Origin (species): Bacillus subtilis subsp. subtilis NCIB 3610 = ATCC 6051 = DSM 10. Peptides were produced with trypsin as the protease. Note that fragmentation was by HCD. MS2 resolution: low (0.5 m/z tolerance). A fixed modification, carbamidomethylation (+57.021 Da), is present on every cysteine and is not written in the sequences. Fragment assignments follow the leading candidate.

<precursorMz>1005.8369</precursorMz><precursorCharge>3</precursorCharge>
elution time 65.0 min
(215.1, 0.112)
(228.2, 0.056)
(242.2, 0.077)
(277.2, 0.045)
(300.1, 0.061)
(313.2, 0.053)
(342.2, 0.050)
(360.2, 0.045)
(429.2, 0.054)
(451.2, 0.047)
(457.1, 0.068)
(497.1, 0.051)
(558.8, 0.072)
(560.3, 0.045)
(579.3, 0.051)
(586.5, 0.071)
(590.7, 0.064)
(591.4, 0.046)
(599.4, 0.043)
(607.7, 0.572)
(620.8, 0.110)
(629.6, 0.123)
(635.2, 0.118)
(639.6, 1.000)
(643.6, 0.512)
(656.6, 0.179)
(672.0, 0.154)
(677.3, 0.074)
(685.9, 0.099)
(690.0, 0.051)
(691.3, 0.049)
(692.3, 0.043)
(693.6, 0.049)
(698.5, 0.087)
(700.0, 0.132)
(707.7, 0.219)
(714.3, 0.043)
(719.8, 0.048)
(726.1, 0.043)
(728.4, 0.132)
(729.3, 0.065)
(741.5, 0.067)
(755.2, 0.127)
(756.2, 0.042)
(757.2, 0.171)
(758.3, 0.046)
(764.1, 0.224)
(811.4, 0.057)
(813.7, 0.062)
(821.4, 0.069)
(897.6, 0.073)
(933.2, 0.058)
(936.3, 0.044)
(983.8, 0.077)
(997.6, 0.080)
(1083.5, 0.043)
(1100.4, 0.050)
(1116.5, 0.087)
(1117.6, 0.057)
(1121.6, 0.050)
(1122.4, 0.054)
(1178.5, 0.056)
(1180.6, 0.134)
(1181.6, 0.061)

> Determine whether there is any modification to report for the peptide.
Yes: oxidation on M25.

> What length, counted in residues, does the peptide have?
26 residues in total.

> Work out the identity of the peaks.
y6 821.4 | y9 1180.6 | y10²⁺ 639.6 | b3 300.1 | b4 429.2 | b4²⁺ 215.1 | b5 560.3 | b9 1100.4 | b10²⁺ 607.7 | b11²⁺ 643.6 | b12²⁺ 700.0 | b13²⁺ 728.4 | b14²⁺ 764.1 | y9 13C 1181.6

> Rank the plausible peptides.
LGEEMFQHQNAIGAVLPPFDSWLLM(ox)R - 0.99

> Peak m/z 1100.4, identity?
Ion: b9. m/z: 1100.4. Corresponds to the first 9 residues (LGEEMFQHQ), charge 1+.

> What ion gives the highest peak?
Ion: y10²⁺. m/z: 639.6. Corresponds to the last 10 residues (PPFDSWLLMR), charge 2+.

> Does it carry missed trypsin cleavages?
No missed cleavages.

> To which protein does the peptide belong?
Cystathionine gamma-synthase/O-acetylhomoserine (thiol)-lyase (metI, O31631), residues 217 to 242.